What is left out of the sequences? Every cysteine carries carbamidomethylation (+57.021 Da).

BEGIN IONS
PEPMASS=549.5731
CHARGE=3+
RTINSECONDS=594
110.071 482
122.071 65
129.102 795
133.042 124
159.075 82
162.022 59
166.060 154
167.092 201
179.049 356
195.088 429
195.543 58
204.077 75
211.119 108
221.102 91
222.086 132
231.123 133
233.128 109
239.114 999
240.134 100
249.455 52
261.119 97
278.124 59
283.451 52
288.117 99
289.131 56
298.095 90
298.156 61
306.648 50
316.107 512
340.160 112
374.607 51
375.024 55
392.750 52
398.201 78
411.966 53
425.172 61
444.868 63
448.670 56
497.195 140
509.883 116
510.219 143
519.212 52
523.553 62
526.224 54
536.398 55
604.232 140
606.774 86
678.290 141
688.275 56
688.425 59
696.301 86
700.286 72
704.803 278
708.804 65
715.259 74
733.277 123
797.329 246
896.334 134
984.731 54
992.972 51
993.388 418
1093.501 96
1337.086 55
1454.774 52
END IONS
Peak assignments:
ion	m/z
imm H	110.07
imm C(cam)	133.04
internal-TG	159.08
y1	179.05
a2	211.12
b2-H2O	221.10
b2	239.11
internal-TGE	288.12
internal-CK	289.13
y2-H2O	298.10
y2	316.11
b3	340.16
y6^2	448.67
y7^2	497.20
b5	526.22
y4	604.23
internal-PYECK	678.29
y11^2	704.80
y5-H2O	715.26
y5	733.28
y6	896.33
y7	993.39
Candidate: THTGEKPYECKHC, probability 0.99
PTMs: only the fixed ones
Formula: C68H103N21O23S2
Calculated monoisotopic mass: 1645.6977 Da
Precursor neutral mass: 1645.697 Da
Order not fixed by the main ion series: T1-H2, G4-E5, C10-K11

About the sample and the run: Fragmentation: HCD. Origin: chemical peptide synthesis.